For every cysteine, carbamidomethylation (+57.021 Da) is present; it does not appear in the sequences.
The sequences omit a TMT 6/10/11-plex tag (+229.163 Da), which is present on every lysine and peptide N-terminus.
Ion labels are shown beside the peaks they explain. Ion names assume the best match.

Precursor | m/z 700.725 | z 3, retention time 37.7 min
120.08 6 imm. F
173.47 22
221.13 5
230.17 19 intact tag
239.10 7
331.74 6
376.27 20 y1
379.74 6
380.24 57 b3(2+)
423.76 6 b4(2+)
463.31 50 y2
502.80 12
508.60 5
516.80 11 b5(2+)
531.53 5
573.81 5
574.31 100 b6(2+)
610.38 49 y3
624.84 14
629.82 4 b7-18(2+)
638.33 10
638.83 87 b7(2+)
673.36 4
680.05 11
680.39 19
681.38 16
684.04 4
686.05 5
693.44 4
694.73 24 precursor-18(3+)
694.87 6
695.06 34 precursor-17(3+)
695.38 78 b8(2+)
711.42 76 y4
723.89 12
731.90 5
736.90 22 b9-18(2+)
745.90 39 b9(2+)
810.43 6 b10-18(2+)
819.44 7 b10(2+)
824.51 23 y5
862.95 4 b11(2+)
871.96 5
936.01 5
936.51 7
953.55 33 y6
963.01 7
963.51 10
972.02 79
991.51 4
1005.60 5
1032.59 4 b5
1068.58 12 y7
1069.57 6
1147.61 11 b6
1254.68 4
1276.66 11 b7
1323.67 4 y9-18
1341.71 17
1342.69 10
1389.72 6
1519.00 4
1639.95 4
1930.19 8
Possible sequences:
  KGDSWDELTFSK | very strong
Modifications: only the fixed ones | Molecular formula: C87[13C]12H153N18[15N]3O28 | Calculated mass: 2099.1508 Da | Matched intensity: 69% | Bond coverage: 9 of 11 | Protein's organism: Chlamydomonas reinhardtii | Neutral mass: 2099.153 Da | Stretches of unproven order: K1-D3

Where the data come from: Sampled organism(s): Chlamydomonas reinhardtii. Cells grown in TAP or nitrogen-free TAP under continuous light at 25 °C; extracellular vesicles isolated from culture medium and proteins analysed by LC-MS/MS on an Orbitrap Fusion. Sample conditions: material: extracellular vesicles from culture medium. Proteolytic enzyme: trypsin. For these measurements the instrument was Orbitrap Fusion and fragmentation was done by HCD.